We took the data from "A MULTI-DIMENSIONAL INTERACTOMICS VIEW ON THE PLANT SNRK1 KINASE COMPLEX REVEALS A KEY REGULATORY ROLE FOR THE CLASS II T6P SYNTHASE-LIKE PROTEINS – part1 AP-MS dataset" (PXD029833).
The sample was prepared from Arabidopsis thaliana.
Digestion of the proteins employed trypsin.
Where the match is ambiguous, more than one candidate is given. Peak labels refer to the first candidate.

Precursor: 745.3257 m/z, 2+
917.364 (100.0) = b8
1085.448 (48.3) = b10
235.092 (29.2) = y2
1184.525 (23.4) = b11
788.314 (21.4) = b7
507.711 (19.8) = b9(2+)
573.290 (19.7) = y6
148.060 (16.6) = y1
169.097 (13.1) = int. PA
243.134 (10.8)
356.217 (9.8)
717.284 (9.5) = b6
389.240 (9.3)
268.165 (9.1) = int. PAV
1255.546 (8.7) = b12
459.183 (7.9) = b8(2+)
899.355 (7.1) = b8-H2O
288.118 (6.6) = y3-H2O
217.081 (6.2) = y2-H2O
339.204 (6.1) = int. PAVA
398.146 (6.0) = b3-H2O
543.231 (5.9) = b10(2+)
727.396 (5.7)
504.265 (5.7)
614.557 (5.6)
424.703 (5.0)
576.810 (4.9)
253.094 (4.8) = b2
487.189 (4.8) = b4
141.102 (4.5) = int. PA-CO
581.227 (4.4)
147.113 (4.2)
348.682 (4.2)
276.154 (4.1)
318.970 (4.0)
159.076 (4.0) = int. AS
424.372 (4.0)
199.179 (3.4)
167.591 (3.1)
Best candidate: HDYATEAEPAVASE
Posterior probability: 0.99
Other possibilities: none found
Precursor error: -0.0 ppm
Share of listed intensity explained: 81%
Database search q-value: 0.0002
Source protein: Mitochondrial pyruvate carrier 4 (MPC4, O49636)
Position in protein: 95-108
Taxon: Arabidopsis thaliana